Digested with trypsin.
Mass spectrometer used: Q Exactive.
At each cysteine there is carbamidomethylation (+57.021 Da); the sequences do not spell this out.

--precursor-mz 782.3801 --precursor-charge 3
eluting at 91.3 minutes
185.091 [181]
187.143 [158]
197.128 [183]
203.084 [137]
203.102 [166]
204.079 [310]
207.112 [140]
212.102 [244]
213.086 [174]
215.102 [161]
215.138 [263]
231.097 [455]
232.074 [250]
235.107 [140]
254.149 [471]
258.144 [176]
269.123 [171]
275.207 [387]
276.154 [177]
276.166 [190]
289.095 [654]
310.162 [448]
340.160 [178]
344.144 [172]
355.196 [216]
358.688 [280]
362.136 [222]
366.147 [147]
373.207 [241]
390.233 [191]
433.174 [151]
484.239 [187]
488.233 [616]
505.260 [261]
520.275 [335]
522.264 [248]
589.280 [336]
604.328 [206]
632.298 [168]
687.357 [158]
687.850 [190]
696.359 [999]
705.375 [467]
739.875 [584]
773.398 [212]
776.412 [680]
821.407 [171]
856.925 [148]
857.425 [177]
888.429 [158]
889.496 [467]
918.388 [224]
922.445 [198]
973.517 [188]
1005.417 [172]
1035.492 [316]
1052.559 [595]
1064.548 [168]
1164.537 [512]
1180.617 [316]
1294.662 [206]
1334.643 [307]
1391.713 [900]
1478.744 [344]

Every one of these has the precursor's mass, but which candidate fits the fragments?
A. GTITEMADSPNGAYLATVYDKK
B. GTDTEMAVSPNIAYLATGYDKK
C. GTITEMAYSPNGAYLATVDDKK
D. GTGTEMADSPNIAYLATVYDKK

Answer C: GTITEMAYSPNGAYLATVDDKK. Matched b and y ions by option: 6 for A, 2 for B, 18 for C and 2 for D.

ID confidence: confident, 99%
Peak identities: internal SP 185.091; internal TI-CO 187.143; internal TI-H2O 197.128; internal MA 203.084; internal TE-CO 203.102; internal AY-CO 207.112; internal PN 212.102; internal TE-H2O 213.086; internal VD 215.102; internal TI 215.138; internal TE 231.097; internal AY 235.107; b3-H2O 254.149; internal PNG 269.123; y2 275.207; internal PNGA 340.160; b4-H2O 355.196; internal TEM 362.136; internal MAY 366.147; b4 373.207; y3 390.233; internal TEMA 433.174; b5-H2O 484.239; y4-NH3 488.233; y4 505.260; y5 604.328; y13-NH3++ 687.850; y13++ 696.359; y6 705.375; y14++ 739.875; y7 776.412; y15++ 821.407; y16++ 856.925; y16++ isotope 857.425; y8 889.496; y17++ 922.445; y9 1052.559; y11 1180.617; y12 1294.662; y13 1391.713; y14 1478.744